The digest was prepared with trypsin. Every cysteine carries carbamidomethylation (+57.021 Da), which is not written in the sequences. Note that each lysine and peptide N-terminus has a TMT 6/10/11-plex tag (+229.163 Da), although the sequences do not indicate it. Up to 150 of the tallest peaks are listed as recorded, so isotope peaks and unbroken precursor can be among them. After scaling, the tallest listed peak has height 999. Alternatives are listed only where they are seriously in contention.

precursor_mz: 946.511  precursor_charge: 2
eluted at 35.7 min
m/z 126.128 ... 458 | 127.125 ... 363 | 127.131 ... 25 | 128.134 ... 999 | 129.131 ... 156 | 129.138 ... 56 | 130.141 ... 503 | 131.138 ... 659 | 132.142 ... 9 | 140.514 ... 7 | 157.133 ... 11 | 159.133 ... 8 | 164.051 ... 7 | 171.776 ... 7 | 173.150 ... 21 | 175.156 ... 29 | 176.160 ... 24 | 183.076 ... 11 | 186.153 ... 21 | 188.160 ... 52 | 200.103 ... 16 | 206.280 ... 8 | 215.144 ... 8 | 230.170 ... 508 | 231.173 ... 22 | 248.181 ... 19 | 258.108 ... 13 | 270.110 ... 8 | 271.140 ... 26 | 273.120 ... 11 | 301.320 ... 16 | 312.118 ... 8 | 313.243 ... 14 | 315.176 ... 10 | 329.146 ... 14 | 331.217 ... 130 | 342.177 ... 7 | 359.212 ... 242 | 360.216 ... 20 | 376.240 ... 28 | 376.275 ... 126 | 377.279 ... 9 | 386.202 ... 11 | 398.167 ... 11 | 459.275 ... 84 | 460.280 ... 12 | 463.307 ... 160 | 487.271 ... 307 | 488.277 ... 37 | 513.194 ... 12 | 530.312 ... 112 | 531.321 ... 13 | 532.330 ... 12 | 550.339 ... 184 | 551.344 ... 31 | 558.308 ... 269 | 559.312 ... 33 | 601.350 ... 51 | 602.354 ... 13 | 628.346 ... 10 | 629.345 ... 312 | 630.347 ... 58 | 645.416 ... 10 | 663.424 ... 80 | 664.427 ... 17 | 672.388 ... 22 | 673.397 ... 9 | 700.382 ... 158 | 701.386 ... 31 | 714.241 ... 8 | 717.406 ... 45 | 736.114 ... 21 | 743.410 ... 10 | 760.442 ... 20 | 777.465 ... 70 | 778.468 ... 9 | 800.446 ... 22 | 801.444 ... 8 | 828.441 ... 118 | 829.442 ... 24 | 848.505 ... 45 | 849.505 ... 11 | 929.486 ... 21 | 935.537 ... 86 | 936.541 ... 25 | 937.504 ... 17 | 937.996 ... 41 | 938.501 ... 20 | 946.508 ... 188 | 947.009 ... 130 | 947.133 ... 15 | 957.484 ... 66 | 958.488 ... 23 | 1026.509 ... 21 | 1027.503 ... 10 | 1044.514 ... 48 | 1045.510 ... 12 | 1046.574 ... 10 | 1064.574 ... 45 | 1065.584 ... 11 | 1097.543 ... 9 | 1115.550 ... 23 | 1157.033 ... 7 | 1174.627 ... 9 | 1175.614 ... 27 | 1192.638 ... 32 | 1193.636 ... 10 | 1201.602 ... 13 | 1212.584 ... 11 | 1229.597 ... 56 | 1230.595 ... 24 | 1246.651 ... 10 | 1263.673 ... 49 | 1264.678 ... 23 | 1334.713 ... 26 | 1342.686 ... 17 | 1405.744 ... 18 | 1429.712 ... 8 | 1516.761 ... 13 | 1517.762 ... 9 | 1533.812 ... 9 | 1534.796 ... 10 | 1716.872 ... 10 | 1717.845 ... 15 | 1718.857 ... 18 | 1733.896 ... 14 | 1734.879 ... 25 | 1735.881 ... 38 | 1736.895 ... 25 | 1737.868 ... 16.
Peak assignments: 376.28 = y1, 463.31 = y2, 550.34 = y3, 663.42 = y4, 777.47 = y5, 848.51 = y6, 935.54 = y7, 1064.57 = y8, 1192.64 = y9, 1263.67 = y10, 1334.71 = y11, 1405.74 = y12, 1533.81 = y13, 359.21 = b1, 487.27 = b2, 558.31 = b3, 629.35 = b4, 700.38 = b5, 828.44 = b6, 957.48 = b7, 1044.51 = b8, 1115.55 = b9, 1229.60 = b10, 1342.69 = b11, 1429.71 = b12, 532.33 = y3-H2O, 645.42 = y4-H2O, 760.44 = y5-NH3, 1046.57 = y8-H2O, 1174.63 = y9-H2O, 1175.61 = y9-NH3, 1246.65 = y10-NH3, 1026.51 = b8-H2O, 1097.54 = b9-H2O, 331.22 = a1, 459.28 = a2, 530.31 = a3, 601.35 = a4, 672.39 = a5, 800.45 = a6, 929.49 = a7, 1201.60 = a10, 937.50 = parent-H2O 2+, 938.00 = parent-NH3 2+, 946.51 = parent 2+, 200.10 = internal QA, 258.11 = internal QE, 271.14 = internal QAA, 273.12 = internal SAN, 329.15 = internal AQE, 342.18 = internal QAAA, 386.20 = internal SANL, 230.17 = tag ion, 126.13 = reporter, 127.13 = reporter, 127.13 = reporter, 128.13 = reporter, 129.13 = reporter, 129.14 = reporter, 130.14 = reporter, 131.14 = reporter, 132.14 = reporter 13C, 231.17 = tag ion 13C, 360.22 = b1 13C, 377.28 = y1 13C, 460.28 = a2 13C, 488.28 = b2 13C, 531.32 = a3 13C, 551.34 = y3 13C, 559.31 = b3 13C, 602.35 = a4 13C, 630.35 = b4 13C, 664.43 = y4 13C, 673.40 = a5 13C, 701.39 = b5 13C, 778.47 = y5 13C, 801.44 = a6 13C, 829.44 = b6 13C, 849.51 = y6 13C, 936.54 = y7 13C, 938.50 = parent-NH3 2+ 13C, 947.01 = parent 2+ 13C, 958.49 = b7 13C, 1027.50 = b8-H2O 13C, 1045.51 = b8 13C, 1065.58 = y8 13C, 1193.64 = y9 13C, 1230.60 = b10 13C, 1264.68 = y10 13C
Peptide matches:
  EQAAAQESANLSSK 99%
Formula: C73[13C]8H136N20[15N]2O29 | Theoretical neutral mass: 1891.0053 Da | Matched intensity: 92% | Cleavages seen: 13 of 13 | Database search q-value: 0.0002 | Neutral mass: 1891.007 Da